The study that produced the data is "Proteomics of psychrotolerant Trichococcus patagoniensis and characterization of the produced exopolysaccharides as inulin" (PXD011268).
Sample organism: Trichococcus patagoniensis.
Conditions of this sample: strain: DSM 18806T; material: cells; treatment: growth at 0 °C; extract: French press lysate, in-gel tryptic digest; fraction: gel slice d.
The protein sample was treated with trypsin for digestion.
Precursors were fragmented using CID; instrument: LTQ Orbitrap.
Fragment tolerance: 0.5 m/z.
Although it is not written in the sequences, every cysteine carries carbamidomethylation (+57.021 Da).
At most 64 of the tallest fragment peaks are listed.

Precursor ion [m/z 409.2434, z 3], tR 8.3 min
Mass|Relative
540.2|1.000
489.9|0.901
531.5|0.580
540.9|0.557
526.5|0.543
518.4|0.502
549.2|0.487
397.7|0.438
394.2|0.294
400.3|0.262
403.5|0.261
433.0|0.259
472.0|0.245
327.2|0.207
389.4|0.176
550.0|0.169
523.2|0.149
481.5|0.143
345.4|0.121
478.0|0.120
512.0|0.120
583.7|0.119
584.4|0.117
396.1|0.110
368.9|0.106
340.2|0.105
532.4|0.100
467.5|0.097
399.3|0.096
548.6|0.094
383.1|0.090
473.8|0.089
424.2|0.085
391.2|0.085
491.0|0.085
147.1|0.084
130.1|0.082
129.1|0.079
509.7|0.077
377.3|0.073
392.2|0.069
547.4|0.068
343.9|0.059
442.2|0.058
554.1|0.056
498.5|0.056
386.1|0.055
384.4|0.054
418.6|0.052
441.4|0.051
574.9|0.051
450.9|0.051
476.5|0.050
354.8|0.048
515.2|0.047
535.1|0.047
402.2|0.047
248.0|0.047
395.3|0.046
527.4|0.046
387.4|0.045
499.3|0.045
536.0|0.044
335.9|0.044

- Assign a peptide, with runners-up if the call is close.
  #1 RGLPVRGQNTK - 0.99

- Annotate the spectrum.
  147.1 y1, 248.0 y2, 327.2 b3, 340.2 b6^2, 368.9 b7^2, 424.2 b4, 433.0 b8^2, 489.9 b9^2 or y4, 523.2 b5, 540.2 b10^2

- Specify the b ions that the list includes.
  b3, b4, b5, b6, b7, b8 and b10.

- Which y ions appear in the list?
  y1 and y2.

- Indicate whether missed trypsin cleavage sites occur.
  2, on the C-terminal side of R1 and R6.